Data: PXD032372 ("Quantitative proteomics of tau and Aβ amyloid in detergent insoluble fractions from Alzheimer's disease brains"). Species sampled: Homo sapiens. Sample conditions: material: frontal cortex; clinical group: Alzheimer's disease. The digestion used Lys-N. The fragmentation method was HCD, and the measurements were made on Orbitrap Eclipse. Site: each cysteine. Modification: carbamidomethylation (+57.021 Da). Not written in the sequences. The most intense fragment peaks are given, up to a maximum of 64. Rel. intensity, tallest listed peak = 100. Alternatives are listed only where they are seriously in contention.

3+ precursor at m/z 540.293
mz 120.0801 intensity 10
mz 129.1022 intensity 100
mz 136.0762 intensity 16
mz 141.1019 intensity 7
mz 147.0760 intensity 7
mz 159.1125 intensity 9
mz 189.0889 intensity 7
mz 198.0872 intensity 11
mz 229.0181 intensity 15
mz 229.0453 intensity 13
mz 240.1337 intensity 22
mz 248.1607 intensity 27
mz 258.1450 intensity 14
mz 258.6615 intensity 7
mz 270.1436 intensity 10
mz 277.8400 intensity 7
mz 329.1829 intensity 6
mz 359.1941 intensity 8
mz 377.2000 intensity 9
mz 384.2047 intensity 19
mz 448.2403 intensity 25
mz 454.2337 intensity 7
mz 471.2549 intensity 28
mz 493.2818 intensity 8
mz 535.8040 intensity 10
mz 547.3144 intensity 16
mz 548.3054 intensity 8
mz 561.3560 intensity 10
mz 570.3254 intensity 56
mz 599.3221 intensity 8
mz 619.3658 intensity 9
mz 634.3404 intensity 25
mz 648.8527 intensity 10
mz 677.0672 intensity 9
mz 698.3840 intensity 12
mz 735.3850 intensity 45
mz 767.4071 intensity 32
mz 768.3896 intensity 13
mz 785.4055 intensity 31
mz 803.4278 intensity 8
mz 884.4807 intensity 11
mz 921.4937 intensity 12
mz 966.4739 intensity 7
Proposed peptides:
* KENVVQSVTSVAEKT, secure, 99%
Formula: C68H119N19O26
Monoisotopic mass: 1617.8574 Da
Cleavages seen: 11 of 14
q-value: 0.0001
Taxon: Homo sapiens
Precursor neutral mass: 1617.857 Da
Order not shown by the fragments: K1-E2, N3-V4, K14-T15
Explained peaks: 248.1607 -> y2 +KT | 377.2000 -> y3 +E | 448.2403 -> y4 +A | 547.3144 -> y5 +V | 634.3404 -> y6 +S | 735.3850 -> y7 +T | 921.4937 -> y9 +SV | 258.1450 -> b2 +KE | 471.2549 -> b4 +NV | 570.3254 -> b5 +V | 698.3840 -> b6 +Q | 785.4055 -> b7 +S | 884.4807 -> b8 +V | 359.1941 -> y3-H2O | 240.1337 -> b2-H2O | 454.2337 -> b4-NH3 | 767.4071 -> b7-H2O | 768.3896 -> b7-NH3 | 384.2047 -> b7-H2O++ | 189.0889 -> int. TS | 329.1829 -> int. AEK